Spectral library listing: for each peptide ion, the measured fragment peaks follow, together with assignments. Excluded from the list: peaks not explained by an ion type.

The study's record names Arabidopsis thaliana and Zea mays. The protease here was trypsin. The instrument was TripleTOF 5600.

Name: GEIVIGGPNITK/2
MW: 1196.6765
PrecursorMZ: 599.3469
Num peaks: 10
248.160 20 y2
272.160 18 a3
399.230 41 b4
494.278 10 b5-H2O
569.332 10 b6
629.364 23 y6
686.386 100 y7
799.459 87 y8
898.520 46 y9
1011.635 9 y10
Certainty: very high, 99%

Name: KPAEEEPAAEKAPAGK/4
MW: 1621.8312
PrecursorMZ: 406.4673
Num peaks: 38
102.058 7 immonium E
129.104 4 y1-H2O
141.107 3 internal PA-CO
169.100 3 internal PA
201.093 2 internal AE
204.136 2 y2
209.132 2 b2-NH3
226.158 7 b2
240.137 3 internal PAA
241.085 5 internal EE-H2O
259.096 3 internal EE
275.171 3 y3
279.184 5 b3-H2O
297.195 5 b3
298.141 3 internal PAE
369.175 2 internal EPAA
372.226 13 y4
400.225 2 internal AAEK
408.221 5 b4-H2O
426.238 11 b4
427.188 3 internal PAEE
443.267 7 y5
497.271 2 internal PAAEK
537.264 6 b5-H2O
555.282 39 b5
568.315 2 internal PAAEKA
571.363 8 y6
666.304 6 b6-H2O
666.321 2 b13-NH3++
684.322 33 b6
685.315 4 b6 iso1
700.397 3 y7
771.442 5 y8
842.473 5 y9
939.534 100 y10
1050.563 6 y11-H2O
1068.573 3 y11
1197.636 2 y12
Certainty: very high, 99%

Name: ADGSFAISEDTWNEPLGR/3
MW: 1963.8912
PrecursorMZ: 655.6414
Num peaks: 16
232.137 10 y2
270.122 12 internal TW-H2O
288.140 13 internal TW
345.233 16 y3
442.284 100 y4
531.218 16 b6-H2O
549.240 22 b6
571.313 35 y5
644.297 19 b7-H2O
668.336 23 y6-NH3
685.355 80 y6
871.443 22 y7
1076.471 9 b11-H2O
1087.483 16 y9
1216.577 13 y10
1303.592 12 y11
Certainty: very high, 99%